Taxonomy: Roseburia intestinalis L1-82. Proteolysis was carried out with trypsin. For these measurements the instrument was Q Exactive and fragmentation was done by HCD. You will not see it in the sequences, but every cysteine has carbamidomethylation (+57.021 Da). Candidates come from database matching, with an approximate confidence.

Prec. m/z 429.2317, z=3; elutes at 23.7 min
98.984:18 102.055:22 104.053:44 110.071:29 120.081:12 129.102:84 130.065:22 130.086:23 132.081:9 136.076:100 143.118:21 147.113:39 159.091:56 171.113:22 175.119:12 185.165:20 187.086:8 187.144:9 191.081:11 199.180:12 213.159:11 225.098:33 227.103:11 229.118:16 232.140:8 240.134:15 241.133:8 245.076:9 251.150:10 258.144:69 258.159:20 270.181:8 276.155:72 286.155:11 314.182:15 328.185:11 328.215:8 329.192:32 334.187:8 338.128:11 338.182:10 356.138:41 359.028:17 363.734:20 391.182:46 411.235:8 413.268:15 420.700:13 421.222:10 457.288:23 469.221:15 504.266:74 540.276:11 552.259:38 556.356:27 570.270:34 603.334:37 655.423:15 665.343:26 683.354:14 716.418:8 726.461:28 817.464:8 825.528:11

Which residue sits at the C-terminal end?
Lysine (K)

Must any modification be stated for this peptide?
Nope.

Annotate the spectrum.
imm(E) 102.055 | imm(M) 104.053 | imm(H) 110.071 | y1-H2O 129.102 | y1-NH3 130.086 | y1 147.113 | internal IV-CO 185.165 | y3-H2O++ 187.086 | internal IV 213.159 | internal SH 225.098 | internal LD 229.118 | internal DE 245.076 | internal HI 251.150 | y2-H2O 258.144 | y2 276.155 | internal VLD 328.185 | b3-H2O 338.128 | internal SHI 338.182 | b3 356.138 | y3 391.182 | b4 469.221 | y4 504.266 | b5-H2O 552.259 | b5 570.270 | y5 603.334 | b6-H2O 665.343 | b6 683.354 | y6 716.418 | y7 817.464

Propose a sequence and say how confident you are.
MSHITIVLDEK
Match probability: 99%